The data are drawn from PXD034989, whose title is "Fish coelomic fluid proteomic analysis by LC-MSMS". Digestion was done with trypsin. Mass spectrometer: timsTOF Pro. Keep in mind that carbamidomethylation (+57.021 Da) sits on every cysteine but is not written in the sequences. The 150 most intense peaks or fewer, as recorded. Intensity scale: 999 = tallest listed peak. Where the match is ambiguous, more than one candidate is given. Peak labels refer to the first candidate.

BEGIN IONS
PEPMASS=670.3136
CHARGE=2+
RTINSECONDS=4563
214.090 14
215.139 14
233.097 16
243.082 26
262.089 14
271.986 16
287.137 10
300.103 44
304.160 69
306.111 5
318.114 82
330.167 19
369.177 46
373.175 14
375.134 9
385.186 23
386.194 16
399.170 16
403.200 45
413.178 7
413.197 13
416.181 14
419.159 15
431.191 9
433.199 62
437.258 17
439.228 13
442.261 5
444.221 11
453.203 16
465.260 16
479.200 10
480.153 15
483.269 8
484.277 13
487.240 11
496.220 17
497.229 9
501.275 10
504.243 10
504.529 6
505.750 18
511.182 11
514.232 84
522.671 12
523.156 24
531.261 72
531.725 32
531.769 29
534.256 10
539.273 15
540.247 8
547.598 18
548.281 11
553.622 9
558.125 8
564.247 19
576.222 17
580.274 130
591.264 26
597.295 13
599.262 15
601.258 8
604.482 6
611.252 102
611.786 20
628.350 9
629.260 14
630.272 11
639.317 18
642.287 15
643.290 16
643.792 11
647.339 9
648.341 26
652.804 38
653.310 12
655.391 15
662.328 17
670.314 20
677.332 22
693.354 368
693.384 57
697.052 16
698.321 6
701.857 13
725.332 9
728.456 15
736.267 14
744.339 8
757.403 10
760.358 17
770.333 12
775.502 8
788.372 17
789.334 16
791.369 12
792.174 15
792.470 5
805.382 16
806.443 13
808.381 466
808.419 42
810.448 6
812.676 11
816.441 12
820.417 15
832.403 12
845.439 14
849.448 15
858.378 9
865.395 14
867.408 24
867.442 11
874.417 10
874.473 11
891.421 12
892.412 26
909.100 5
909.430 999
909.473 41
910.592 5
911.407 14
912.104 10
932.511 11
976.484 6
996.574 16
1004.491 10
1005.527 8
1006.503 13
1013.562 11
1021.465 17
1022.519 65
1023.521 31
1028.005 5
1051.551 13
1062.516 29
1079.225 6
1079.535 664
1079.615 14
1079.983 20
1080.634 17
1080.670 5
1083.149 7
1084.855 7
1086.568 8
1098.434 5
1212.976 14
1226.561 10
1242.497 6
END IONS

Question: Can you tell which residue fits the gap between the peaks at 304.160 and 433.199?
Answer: A difference of 129.039 is observed; it matches glutamate (E), residue mass 129.043.

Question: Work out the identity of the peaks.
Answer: int LT at 215.139 | a2 at 233.097 | b2-H2O at 243.082 | y2-NH3 at 287.137 | b3-H2O at 300.103 | y2 at 304.160 | b3 at 318.114 | int LTD at 330.167 | a4 at 403.200 | b4-H2O at 413.178 | y3-NH3 at 416.181 | b4 at 431.191 | y3 at 433.199 | b5-H2O at 514.232 | y9-H2O^2+ at 531.261 | y4 at 580.274 | b6-H2O at 629.260 | prec^2+ at 670.314 | y5 at 693.354 | b7 at 760.358 | y6-NH3 at 791.369 | y6 at 808.381 | y7-H2O at 891.421 | y7-NH3 at 892.412 | y7 at 909.430 | y8-H2O at 1004.491 | y8 at 1022.519 | y8 13C at 1023.521 | y9-NH3 at 1062.516 | y9 at 1079.535

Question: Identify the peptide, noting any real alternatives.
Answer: EMGLTDLFEER (confidence 99%)

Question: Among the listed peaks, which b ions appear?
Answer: b3, b4 and b7.

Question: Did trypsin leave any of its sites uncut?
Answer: None.

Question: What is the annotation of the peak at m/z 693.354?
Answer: m/z 693.354 is labelled y5, which refers to the last 5 residues (LFEER), charge 1+.